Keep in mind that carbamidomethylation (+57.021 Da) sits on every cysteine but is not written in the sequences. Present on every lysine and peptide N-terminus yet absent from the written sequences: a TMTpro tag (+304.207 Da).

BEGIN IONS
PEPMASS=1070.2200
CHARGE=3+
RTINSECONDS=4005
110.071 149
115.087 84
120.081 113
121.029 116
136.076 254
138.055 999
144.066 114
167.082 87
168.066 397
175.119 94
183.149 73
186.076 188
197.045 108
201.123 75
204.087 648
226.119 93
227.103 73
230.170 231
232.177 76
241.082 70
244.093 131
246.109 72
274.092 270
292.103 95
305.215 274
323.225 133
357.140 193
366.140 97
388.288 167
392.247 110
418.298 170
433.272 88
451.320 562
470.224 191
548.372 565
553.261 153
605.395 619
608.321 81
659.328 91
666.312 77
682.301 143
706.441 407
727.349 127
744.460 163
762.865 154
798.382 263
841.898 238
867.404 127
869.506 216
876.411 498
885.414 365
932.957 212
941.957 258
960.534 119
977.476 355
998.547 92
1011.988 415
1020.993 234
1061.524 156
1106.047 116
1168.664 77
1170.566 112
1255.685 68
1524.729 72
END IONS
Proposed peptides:
1. STDRDWETASAASSLASVAEYTGPK: 90%
Modifications: only the fixed ones | Chemical formula: C126[13C]14H220N32[15N]4O49 | Error: +6.3 ppm | Share of listed intensity explained: 53% | Cleavages seen: 16 of 24 | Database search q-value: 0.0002 | Source protein: Calmodulin-regulated spectrin-associated protein 1 (CAMSAP1, Q5T5Y3) | Species: Homo sapiens | Residues the ladder does not order: T2-D3, R4-S10, V18-A19
Labelled peaks:
- 136.076: imm. Y
- 201.123: int SL
- 246.109: int ASS
- 305.215: whole tag
- 392.247: b1+
- 451.320: y1+
- 548.372: y2+
- 605.395: y3+
- 608.321: b3+
- 706.441: y4+
- 727.349: b10++
- 762.865: b11++
- 798.382: b12++
- 841.898: b13++
- 869.506: y5+
- 876.411: b14-H2O++
- 885.414: b14++
- 932.957: b15-H2O++
- 941.957: b15++
- 977.476: b16++
- 998.547: y6+
- 1011.988: b17-H2O++
- 1020.993: b17++
- 1061.524: b18-H2O++
- 1106.047: b19++
- 1170.566: b20++
- 1255.685: y9+
- 1524.729: b11+

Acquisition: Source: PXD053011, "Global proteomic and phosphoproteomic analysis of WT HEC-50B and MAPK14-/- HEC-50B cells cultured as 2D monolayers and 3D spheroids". Derived from Homo sapiens. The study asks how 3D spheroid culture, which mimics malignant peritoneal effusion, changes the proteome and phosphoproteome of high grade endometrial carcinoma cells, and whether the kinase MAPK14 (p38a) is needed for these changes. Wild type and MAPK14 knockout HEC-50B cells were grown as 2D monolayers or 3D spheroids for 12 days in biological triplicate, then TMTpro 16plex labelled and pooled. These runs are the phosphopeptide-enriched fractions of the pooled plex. Sample conditions: strain: HEC-50B; material: cells; time: 12 days culture; extract: phosphopeptides (Fe-NTA enrichment); mixed conditions: wild type and MAPK14 knockout, 2D monolayer and 3D spheroid; fraction: 4. Digestion of the proteins employed trypsin. Instrument: Orbitrap Exploris 480, HCD.